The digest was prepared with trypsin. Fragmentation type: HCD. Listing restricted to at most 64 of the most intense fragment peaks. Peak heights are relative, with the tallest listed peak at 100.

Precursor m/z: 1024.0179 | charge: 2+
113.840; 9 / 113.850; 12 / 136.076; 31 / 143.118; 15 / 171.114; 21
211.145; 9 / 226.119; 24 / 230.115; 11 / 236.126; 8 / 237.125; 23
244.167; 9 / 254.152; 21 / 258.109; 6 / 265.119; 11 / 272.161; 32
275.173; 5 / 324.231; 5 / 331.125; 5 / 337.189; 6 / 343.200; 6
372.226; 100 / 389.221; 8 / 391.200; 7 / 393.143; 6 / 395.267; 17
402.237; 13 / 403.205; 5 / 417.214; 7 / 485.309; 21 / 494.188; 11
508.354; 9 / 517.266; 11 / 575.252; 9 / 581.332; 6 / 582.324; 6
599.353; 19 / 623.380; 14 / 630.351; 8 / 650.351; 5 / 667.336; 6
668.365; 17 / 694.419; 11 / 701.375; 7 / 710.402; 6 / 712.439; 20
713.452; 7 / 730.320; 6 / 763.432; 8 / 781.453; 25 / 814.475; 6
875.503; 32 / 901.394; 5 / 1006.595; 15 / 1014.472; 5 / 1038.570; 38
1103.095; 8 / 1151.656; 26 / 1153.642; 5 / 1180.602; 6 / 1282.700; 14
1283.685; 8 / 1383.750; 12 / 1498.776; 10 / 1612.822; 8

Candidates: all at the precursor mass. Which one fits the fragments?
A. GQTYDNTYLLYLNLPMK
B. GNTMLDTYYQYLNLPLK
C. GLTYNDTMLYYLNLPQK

Choice C, GLTYNDTMLYYLNLPQK. b and y ion matches: 0 for A, 1 for B and 14 for C.

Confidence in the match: confident
Assignments:
275.173	y2
372.226	y3
485.309	y4
599.353	y5
712.439	y6
875.503	y7
1038.570	y8
1151.656	y9
1282.700	y10
1383.750	y11
1498.776	y12
1612.822	y13
171.114	b2
272.161	b3
582.324	y5-NH3
254.152	b3-H2O
417.214	b4-H2O
143.118	a2
244.167	a3
211.145	internal-LP
226.119	internal-PQ
237.125	internal-TY-CO
265.119	internal-TY
331.125	internal-NDT
391.200	internal-YLN
393.143	internal-YND
494.188	internal-TYND
136.076	imm(Y)